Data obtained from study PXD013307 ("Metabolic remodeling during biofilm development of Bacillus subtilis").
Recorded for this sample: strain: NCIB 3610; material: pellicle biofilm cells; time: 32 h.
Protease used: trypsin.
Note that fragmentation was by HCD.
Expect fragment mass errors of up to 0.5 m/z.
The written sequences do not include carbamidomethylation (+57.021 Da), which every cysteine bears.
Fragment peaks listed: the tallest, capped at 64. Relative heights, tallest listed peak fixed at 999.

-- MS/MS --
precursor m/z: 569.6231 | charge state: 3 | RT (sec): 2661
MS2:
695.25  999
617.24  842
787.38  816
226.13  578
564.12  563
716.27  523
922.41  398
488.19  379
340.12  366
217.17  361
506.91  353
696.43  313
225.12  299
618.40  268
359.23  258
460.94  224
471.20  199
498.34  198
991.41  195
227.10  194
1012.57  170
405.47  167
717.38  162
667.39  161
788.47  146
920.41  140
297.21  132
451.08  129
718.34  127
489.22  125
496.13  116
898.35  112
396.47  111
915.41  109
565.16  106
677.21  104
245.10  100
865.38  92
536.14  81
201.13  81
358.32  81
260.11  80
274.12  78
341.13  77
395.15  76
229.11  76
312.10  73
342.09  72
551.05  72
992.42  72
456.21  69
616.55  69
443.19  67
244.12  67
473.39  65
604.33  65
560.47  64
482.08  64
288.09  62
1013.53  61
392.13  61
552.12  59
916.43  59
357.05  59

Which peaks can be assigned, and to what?
ion	m/z
y2	288.09
y3	359.23
y4	488.19
y5	617.24
y6	716.27
y7	787.38
y8	915.41
y9	1012.57
y9++	506.91
b2	225.12
b4	451.08
b4++	226.13
b5	564.12
b6	695.25
b8	920.41
b8++	460.94
b9	991.41
b9++	496.13
y4-NH3	471.20
b6-H2O	677.21
y4 isotope	489.22
b5 isotope	565.16
y5 isotope	618.40
b6 isotope	696.43
y6 isotope	717.38
y7 isotope	788.47
y8 isotope	916.43
b9 isotope	992.42
y9 isotope	1013.53

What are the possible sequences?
{"SHPELMPQAVEEALR": "very high"}

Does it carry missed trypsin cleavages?
No, none.

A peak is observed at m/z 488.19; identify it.
m/z 488.19 is due to y4, that is, the last 4 residues (EALR), charge 1+.

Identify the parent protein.
Putative cytochrome P450 YjiB (yjiB, O34374), residues 267 to 281.